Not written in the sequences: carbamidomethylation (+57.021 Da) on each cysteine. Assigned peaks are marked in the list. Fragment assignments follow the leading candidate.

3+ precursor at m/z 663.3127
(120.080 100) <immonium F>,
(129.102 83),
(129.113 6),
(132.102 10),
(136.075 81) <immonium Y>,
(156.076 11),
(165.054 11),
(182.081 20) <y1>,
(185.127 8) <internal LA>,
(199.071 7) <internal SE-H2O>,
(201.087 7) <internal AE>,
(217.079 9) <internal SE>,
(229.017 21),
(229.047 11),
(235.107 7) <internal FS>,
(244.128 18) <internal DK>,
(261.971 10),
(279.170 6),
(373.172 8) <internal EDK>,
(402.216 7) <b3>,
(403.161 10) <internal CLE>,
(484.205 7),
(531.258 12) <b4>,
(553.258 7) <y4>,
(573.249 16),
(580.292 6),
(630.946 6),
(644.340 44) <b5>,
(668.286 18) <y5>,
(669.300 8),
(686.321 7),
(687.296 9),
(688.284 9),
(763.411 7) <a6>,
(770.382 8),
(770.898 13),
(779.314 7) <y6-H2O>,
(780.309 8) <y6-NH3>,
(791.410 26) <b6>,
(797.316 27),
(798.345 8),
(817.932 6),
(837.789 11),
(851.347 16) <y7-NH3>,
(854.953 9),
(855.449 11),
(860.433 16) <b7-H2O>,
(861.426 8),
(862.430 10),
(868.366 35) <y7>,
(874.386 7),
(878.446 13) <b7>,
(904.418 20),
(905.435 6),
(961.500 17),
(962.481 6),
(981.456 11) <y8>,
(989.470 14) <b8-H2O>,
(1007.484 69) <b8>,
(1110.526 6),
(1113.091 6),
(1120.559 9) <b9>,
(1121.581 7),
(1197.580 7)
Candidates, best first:
- KCLELFSELAEDKENY: very strong, 99%
PTMs: only the fixed ones | Elemental formula: C87H134N20O31S | Precursor mass error: -4.1 ppm | Matched intensity: 58% | Backbone bonds with an ion: 10 of 15 | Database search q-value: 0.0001 | From protein: Heat shock protein HSP 90-beta (HSP90AB1, P08238) | Species: Homo sapiens | Measured neutral mass: 1986.916 Da

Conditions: The sample derives from Homo sapiens. Enzymatic digestion was performed using Lys-N. The instrument in this experiment was Orbitrap Eclipse; ions were fragmented by HCD.